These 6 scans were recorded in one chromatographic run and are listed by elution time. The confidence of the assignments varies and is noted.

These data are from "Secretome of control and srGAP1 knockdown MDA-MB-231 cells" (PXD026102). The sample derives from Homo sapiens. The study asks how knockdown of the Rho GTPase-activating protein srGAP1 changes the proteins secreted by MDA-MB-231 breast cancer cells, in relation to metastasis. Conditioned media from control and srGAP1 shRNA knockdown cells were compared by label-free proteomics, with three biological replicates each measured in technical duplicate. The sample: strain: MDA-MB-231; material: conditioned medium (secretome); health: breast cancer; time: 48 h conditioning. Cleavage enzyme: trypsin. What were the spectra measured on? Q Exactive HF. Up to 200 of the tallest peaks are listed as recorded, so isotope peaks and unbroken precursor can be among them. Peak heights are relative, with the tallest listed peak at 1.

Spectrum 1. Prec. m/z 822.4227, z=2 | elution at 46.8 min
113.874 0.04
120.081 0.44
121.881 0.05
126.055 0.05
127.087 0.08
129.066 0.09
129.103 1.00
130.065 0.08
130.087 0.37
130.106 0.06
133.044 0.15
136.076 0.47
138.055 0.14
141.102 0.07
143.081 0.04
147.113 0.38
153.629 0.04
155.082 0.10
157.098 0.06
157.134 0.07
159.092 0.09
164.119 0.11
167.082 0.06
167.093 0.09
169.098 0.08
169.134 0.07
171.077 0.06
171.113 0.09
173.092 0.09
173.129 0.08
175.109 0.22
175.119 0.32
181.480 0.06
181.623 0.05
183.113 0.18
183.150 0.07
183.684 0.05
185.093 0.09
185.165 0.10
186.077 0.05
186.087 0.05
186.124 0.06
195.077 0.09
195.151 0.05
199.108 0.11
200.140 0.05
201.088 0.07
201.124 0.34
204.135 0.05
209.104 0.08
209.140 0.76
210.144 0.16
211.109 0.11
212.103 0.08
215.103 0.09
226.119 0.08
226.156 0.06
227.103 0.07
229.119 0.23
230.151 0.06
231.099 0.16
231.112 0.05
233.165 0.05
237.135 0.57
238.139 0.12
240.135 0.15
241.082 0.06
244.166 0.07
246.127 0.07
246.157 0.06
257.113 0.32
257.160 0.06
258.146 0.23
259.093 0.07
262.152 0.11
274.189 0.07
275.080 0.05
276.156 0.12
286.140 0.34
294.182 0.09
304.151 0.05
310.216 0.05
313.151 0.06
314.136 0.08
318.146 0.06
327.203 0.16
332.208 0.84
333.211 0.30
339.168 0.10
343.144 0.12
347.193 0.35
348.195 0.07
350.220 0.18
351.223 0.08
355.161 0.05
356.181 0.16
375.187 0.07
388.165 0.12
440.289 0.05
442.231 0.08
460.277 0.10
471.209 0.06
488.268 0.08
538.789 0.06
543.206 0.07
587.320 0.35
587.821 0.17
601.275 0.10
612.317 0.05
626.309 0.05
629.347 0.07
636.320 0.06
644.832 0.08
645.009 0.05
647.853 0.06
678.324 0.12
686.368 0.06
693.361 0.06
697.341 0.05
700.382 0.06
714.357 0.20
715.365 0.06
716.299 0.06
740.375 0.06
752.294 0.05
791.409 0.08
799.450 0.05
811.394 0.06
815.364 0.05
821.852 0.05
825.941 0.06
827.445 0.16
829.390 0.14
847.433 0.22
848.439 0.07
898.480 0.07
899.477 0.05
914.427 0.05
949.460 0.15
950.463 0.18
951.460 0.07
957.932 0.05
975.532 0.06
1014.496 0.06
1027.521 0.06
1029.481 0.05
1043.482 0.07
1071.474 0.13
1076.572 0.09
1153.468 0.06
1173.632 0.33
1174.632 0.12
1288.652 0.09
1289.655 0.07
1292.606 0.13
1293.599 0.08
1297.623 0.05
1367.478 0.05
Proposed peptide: (+27.99)-EVVDPTKC(+57.02)NLLAEK 0.85 or none of these 0.15
Precursor mass error: +4.4 ppm | Cleavages seen: 11 of 13 | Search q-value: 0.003 | Protein: Alpha-2-HS-glycoprotein (AHSG, P12763) | Organism: Bos taurus | Neutral mass: 1642.831 Da
Marked peaks: y_1-H2O at 129.103; y_1-NH3 at 130.087; y_1-H2O isotope at 130.106; immonium C(cam) at 133.044; y_1 at 147.113; a_2 at 229.119; b_2 at 257.113; y_2-H2O at 258.146; y_2 at 276.156; internal-DPT at 314.136; internal-PTK at 327.203; y_3 at 347.193; y_3 isotope at 348.195; b_3 at 356.181; internal-C(+57.02)NL at 388.165; internal-DPTK at 442.231; y_4 at 460.277; b_4 at 471.209; y_8 2+ at 488.268; y_9 2+ at 538.789; y_10 2+ at 587.320; y_10 2+ isotope at 587.821; internal-PTKC(+57.02)N at 601.275; y_11-NH3 2+ at 636.320; y_11 2+ at 644.832; internal-PTKC(+57.02)NL at 714.357; internal-PTKC(+57.02)NL isotope at 715.365; y_7 at 847.433; y_7 isotope at 848.439; y_8 at 975.532; a_9 at 1043.482; b_9 at 1071.474; y_9 at 1076.572; y_10 at 1173.632; y_10 isotope at 1174.632; y_11 at 1288.652; y_11 isotope at 1289.655

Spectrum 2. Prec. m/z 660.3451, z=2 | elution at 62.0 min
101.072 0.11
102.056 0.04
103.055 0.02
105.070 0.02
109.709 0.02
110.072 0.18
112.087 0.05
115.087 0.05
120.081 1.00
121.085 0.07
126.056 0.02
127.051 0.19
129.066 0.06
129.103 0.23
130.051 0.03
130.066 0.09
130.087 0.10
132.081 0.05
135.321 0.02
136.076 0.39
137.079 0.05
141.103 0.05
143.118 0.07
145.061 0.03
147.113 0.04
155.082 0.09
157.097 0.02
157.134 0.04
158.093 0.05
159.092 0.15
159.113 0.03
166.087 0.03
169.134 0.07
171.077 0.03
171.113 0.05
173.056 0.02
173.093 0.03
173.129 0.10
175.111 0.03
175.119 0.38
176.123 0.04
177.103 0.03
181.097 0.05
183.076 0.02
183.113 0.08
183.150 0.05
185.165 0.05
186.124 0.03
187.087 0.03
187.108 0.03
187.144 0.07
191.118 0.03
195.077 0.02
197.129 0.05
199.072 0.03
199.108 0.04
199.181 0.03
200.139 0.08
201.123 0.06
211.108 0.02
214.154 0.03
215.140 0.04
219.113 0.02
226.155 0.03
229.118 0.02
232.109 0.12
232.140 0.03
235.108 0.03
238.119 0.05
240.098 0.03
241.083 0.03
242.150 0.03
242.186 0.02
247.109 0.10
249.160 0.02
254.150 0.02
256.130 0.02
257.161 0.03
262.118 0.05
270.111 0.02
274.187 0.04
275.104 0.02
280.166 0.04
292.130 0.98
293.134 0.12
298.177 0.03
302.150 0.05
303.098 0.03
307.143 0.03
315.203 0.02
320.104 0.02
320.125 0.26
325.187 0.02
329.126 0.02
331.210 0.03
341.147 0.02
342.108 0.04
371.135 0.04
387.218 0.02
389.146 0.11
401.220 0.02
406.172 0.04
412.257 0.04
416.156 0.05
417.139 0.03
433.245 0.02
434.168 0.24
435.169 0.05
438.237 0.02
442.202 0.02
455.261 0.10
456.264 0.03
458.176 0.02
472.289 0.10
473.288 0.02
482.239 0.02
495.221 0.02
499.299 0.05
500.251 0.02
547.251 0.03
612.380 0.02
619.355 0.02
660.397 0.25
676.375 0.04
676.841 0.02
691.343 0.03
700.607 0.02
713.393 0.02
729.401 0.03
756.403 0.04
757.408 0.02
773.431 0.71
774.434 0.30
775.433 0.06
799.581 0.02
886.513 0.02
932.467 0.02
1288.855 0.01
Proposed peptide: D(+57.02)FNIPGFPTVR 0.50 or (+57.02)-DFNIPGFPTVR 0.35 or none of these 0.15
Protein: Sulfhydryl oxidase 1 (QSOX1, O00391) | Organism: Homo sapiens | Neutral mass: 1318.676 Da
Marked peaks (best match): immonium R-NH3 at 112.087; immonium F at 120.081; immonium F isotope at 121.085; a_1 at 145.061; internal-PG at 155.082; y_1-NH3 at 158.093; internal-PT-CO at 171.113; internal-TV-CO at 173.129; y_1 at 175.119; y_1 isotope at 176.123; internal-PT-H2O at 181.097; internal-TV-H2O at 183.113; internal-PT at 199.108; internal-TV at 201.123; y_2-NH3 at 257.161; internal-FN at 262.118; y_2 at 274.187; internal-PTV-H2O at 280.166; a_2 at 292.130; a_2 isotope at 293.134; internal-PTV at 298.177; internal-PGF at 302.150; b_2 at 320.125; internal-NIP at 325.187; y_7 2+ at 387.218; a_3 at 406.172; b_3-H2O at 416.156; b_3-NH3 at 417.139; b_3 at 434.168; b_3 isotope at 435.169; y_4-NH3 at 455.261; y_4-NH3 isotope at 456.264; y_4 at 472.289; y_4 isotope at 473.288; internal-PGFPT at 500.251; b_4 at 547.251; y_5 at 619.355; y_6 at 676.375; y_7-NH3 at 756.403; y_7-NH3 isotope at 757.408; y_7 at 773.431; y_7 isotope at 774.434; y_7 2nd isotope at 775.433; y_8 at 886.513

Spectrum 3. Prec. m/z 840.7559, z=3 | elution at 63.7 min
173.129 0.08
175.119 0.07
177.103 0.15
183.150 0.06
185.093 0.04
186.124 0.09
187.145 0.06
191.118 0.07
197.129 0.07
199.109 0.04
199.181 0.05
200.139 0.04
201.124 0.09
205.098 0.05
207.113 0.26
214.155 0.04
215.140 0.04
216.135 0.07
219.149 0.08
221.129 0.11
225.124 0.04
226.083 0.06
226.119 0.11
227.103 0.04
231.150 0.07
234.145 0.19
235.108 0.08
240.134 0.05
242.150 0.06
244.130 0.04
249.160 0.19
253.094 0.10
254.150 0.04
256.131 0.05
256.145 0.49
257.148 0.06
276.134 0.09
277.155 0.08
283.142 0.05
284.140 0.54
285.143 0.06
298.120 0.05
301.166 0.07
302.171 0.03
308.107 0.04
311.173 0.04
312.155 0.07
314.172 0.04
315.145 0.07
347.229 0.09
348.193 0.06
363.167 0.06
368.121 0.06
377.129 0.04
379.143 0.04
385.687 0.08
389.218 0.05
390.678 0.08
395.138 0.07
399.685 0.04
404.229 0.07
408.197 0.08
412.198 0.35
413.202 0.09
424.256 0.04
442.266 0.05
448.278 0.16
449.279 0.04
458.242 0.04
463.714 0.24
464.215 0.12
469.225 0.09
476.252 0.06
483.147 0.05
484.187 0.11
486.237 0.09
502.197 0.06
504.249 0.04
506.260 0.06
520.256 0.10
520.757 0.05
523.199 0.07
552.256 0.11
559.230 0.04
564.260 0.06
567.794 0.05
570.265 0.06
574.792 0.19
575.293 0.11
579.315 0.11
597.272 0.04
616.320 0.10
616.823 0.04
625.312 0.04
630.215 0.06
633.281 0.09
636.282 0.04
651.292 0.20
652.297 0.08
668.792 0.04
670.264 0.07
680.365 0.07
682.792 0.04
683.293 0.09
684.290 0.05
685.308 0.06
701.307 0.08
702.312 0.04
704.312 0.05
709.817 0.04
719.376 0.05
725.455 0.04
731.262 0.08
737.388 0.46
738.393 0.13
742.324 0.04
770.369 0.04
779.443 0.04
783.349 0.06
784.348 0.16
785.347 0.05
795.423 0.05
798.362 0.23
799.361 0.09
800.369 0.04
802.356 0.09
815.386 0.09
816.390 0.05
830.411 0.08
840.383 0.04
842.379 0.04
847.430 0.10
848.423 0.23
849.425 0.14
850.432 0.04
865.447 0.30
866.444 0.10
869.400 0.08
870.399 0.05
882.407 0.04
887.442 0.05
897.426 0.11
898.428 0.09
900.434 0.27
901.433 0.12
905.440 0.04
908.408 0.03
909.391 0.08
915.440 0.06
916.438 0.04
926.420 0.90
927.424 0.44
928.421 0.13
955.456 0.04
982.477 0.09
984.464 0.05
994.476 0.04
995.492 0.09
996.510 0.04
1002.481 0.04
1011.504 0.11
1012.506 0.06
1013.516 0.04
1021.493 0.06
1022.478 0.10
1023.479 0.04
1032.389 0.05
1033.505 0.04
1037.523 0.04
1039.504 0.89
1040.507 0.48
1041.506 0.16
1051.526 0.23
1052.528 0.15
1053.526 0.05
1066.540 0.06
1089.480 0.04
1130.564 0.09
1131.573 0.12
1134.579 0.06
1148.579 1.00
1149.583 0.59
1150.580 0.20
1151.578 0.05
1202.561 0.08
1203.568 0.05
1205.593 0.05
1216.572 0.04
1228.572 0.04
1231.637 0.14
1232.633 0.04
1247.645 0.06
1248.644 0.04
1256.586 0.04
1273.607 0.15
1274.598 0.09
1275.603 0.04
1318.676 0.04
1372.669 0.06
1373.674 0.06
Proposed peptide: (+57.02)-KAFC(+57.02)SFQIYAVPWQGTMTLSK 0.45 or K(+57.02)AFC(+57.02)SFQIYAVPWQGTMTLSK 0.40
Protein: Cystatin-C (CST3, P01034) | Organism: Homo sapiens | Neutral mass: 2519.246 Da
Marked peaks (best match): internal-LS-CO at 173.129; b_1 at 186.124; internal-TL-CO at 187.145; internal-VP at 197.129; internal-LS at 201.124; internal-SF-CO at 207.113; internal-QI-CO at 214.155; internal-TL at 215.140; y_2-H2O at 216.135; y_2 at 234.145; internal-SF at 235.108; b_2-NH3 at 240.134; internal-QI at 242.150; internal-IY-CO at 249.160; internal-PW-CO at 256.145; internal-PW-CO isotope at 257.148; internal-FQ at 276.134; internal-IY at 277.155; internal-PW at 284.140; internal-PW isotope at 285.143; internal-TLS at 302.171; internal-FC(+57.02) at 308.107; internal-WQ at 315.145; y_3 at 347.229; internal-IYA at 348.193; internal-SFQ at 363.167; internal-FC(+57.02)S-H2O at 377.129; internal-AFC(+57.02) at 379.143; internal-FQI at 389.218; b_6-H2O 2+ at 390.678; internal-FC(+57.02)S at 395.138; b_6 2+ at 399.685; b_3 at 404.229; internal-PWQ at 412.198; internal-PWQ isotope at 413.202; y_4 at 448.278; y_4 isotope at 449.279; b_7 2+ at 463.714; b_7 2+ isotope at 464.215; internal-SFQI at 476.252; b_8 2+ at 520.256; b_8 2+ isotope at 520.757; internal-C(+57.02)SFQ at 523.199; b_4 at 564.260; internal-PWQGT at 570.265; y_10 2+ at 574.792; y_10 2+ isotope at 575.293; y_5 at 579.315; b_5-H2O at 633.281; b_5 at 651.292; b_5 isotope at 652.297; y_6 at 680.365; internal-PWQGTM at 701.307; internal-PWQGTM isotope at 702.312; y_7-H2O at 719.376; y_7 at 737.388; y_7 isotope at 738.393; a_6 at 770.369; b_6 at 798.362; b_6 isotope at 799.361; b_6 2nd isotope at 800.369; y_8-H2O at 847.430; y_8-NH3 at 848.423; y_8-NH3 isotope at 849.425; y_8-NH3 2nd isotope at 850.432; y_8 at 865.447; y_8 isotope at 866.444; a_7 at 898.428; b_7-H2O at 908.408; b_7-NH3 at 909.391; b_7 at 926.420; b_7 isotope at 927.424; b_7 2nd isotope at 928.421; a_8 at 1011.504; a_8 isotope at 1012.506; a_8 2nd isotope at 1013.516; b_8-H2O at 1021.493; b_8-NH3 at 1022.478; b_8-NH3 isotope at 1023.479; b_8 at 1039.504; b_8 isotope at 1040.507; b_8 2nd isotope at 1041.506; y_9 at 1051.526; y_9 isotope at 1052.528; y_9 2nd isotope at 1053.526; y_10-H2O at 1130.564; y_10-H2O isotope at 1131.573; y_10 at 1148.579; y_10 isotope at 1149.583; y_10 2nd isotope at 1150.580; y_10 3rd isotope at 1151.578; b_9 at 1202.561; b_9 isotope at 1203.568; y_11 at 1247.645; y_11 isotope at 1248.644; b_10-NH3 at 1256.586; b_10 at 1273.607; y_12 at 1318.676; b_11 at 1372.669; b_11 isotope at 1373.674

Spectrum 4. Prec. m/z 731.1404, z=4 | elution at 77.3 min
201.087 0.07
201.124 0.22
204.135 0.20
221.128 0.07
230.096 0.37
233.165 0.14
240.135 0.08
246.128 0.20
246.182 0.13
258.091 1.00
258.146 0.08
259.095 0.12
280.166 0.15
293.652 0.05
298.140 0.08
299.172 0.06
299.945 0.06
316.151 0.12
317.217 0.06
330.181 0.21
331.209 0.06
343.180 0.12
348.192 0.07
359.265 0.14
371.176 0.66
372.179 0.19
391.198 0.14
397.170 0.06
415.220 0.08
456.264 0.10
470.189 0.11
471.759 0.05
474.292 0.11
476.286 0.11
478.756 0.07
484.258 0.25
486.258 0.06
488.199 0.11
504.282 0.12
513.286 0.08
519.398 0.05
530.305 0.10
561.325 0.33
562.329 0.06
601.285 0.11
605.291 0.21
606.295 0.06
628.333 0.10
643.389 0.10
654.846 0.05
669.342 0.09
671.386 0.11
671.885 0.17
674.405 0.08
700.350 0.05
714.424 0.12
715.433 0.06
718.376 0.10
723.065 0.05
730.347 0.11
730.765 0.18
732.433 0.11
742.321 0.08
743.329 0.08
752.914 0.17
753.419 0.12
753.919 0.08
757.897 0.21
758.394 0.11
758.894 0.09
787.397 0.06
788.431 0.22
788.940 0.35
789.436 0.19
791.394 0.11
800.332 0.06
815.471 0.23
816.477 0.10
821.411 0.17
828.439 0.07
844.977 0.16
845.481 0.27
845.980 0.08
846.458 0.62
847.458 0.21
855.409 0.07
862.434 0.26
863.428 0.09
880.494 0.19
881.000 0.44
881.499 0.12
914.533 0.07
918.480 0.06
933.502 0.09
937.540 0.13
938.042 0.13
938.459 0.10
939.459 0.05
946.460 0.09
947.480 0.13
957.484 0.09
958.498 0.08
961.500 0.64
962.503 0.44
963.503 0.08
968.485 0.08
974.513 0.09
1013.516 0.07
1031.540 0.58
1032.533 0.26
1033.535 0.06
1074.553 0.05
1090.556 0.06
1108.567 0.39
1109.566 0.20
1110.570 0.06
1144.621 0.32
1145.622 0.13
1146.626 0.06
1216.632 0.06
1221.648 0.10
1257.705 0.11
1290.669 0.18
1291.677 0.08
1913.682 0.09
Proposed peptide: GLYGIKDDVFLSVPC(+57.02)ILGQN(+0.98)GISDLVK 0.95
Precursor mass error: +2.4 ppm | Cleavages seen: 18 of 26 | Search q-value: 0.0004 | Protein: L-lactate dehydrogenase A chain (LDHA, P00338) | Organism: Homo sapiens | Neutral mass: 2920.532 Da
Marked peaks: internal-GIS-H2O at 240.135; y_2 at 246.182; internal-GIS at 258.146; internal-ISD-H2O at 298.140; internal-LGQ at 299.172; internal-ISD at 316.151; internal-FLS-H2O at 330.181; internal-FLS at 348.192; y_3 at 359.265; internal-PC(+57.02)I at 371.176; internal-PC(+57.02)I isotope at 372.179; b_4 at 391.198; y_8-NH3 2+ at 415.220; y_4 at 474.292; a_5 at 476.286; y_9-H2O 2+ at 478.756; internal-PC(+57.02)IL at 484.258; b_5 at 504.282; y_5 at 561.325; y_5 isotope at 562.329; b_12 2+ at 654.846; internal-PC(+57.02)ILGQ at 669.342; y_6 at 674.405; y_14 2+ at 757.897; y_14 2+ isotope at 758.394; y_14 2+ 2nd isotope at 758.894; y_8-H2O at 828.439; y_8 at 846.458; y_8 isotope at 847.458; b_8 at 862.434; a_9 at 933.502; y_9-NH3 at 957.484; b_9 at 961.500; b_9 isotope at 962.503; b_9 2nd isotope at 963.503; y_9 at 974.513; y_10 at 1031.540; b_10-H2O at 1090.556; b_10 at 1108.567; b_10 isotope at 1109.566; b_10 2nd isotope at 1110.570; y_11 at 1144.621; y_11 isotope at 1145.622; y_11 2nd isotope at 1146.626; b_11 at 1221.648; y_12 at 1257.705; b_12-H2O at 1290.669; b_12-H2O isotope at 1291.677

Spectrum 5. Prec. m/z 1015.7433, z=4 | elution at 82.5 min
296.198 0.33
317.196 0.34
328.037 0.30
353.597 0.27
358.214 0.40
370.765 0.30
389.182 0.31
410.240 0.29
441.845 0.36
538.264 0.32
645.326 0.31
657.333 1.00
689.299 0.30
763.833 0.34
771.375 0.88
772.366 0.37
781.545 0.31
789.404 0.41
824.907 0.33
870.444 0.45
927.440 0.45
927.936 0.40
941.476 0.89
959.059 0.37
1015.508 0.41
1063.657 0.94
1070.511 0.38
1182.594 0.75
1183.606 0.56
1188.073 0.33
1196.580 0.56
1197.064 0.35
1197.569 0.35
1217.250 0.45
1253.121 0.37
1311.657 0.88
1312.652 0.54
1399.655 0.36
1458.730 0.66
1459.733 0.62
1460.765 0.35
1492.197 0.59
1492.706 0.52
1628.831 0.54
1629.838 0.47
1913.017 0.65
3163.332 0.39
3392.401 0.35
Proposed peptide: TASFQGQPFIWC(+57.02)MLHNFGGNHGLFGALEAVNGGPEAAR at M+1 0.75 or TASFQGQPFIWC(+57.02)MLHN(+0.98)FGGNHGLFGALEAVNGGPEAAR 0.05 or none of these 0.20
Protein: Alpha-N-acetylglucosaminidase (NAGLU, P54802) | Organism: Homo sapiens | Neutral mass: 4058.944 Da (M+1 peak)
Marked peaks (best match): y_3 at 317.196; internal-PFI at 358.214; b_4-H2O at 389.182; y_7 at 657.333; y_8 at 771.375; y_9 at 870.444; y_10 at 941.476; y_11 at 1070.511; y_24-NH3 2+ at 1188.073; y_24 2+ at 1196.580; y_25 2+ at 1253.121; y_14 at 1311.657; y_14 isotope at 1312.652; y_15 at 1458.730; y_15 isotope at 1459.733; y_17 at 1628.831; y_17 isotope at 1629.838

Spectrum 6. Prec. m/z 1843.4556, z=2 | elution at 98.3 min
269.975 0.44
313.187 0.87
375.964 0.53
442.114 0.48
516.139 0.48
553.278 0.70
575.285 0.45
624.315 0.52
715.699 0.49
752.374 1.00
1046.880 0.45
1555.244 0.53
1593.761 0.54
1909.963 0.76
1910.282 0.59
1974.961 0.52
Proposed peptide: NVVFSPYGVASVLAMLQLTTGGETQQQIQAAMGFK at M+1 0.60 or none of these 0.40
Neutral mass: 3684.897 Da (M+1 peak)
Marked peaks: b_3 at 313.187; y_5 at 553.278; y_6 at 624.315; y_7 at 752.374; y_15 at 1593.761